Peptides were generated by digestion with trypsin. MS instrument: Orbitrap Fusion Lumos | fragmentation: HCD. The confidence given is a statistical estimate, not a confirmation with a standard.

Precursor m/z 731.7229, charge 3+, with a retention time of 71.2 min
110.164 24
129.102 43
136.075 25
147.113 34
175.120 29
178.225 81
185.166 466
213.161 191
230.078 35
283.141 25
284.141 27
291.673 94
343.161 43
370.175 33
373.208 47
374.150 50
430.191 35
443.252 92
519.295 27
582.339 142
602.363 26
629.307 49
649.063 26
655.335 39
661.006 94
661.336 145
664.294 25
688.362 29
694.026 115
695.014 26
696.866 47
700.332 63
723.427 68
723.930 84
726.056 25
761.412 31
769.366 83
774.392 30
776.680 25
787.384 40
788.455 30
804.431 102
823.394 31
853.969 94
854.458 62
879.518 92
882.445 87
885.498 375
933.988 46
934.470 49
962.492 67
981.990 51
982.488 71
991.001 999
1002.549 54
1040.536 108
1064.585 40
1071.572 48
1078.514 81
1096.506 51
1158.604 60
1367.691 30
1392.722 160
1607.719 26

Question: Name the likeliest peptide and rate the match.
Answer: IVGGC(cam)VSKPHSWPWQVSLR - 99%

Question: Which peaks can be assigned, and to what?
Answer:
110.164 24 ?
129.102 43 ?
136.075 25 ?
147.113 34 ?
175.120 29 y1
178.225 81 ?
185.166 466 a2
213.161 191 b2
230.078 35 ?
283.141 25 ?
284.141 27 internal WP
291.673 94 ?
343.161 43 ?
370.175 33 ?
373.208 47 ?
374.150 50 internal VGGC(cam)
430.191 35 ?
443.252 92 y7++
519.295 27 ?
582.339 142 ?
602.363 26 y5
629.307 49 ?
649.063 26 ?
655.335 39 ?
661.006 94 y17+++
661.336 145 y17+++ iso1
664.294 25 ?
688.362 29 ?
694.026 115 y18+++
695.014 26 ?
696.866 47 y11++
700.332 63 ?
723.427 68 ?
723.930 84 ?
726.056 25 ?
761.412 31 ?
769.366 83 ?
774.392 30 ?
776.680 25 ?
787.384 40 ?
788.455 30 ?
804.431 102 y13++
823.394 31 ?
853.969 94 y14++
854.458 62 ?
879.518 92 ?
882.445 87 ?
885.498 375 y7
933.988 46 y15++
934.470 49 ?
962.492 67 y16++
981.990 51 y17-H2O++
982.488 71 y17-NH3++
991.001 999 y17++
1002.549 54 ?
1040.536 108 y18++
1064.585 40 ?
1071.572 48 y8
1078.514 81 ?
1096.506 51 ?
1158.604 60 y9
1367.691 30 ?
1392.722 160 y11
1607.719 26 ?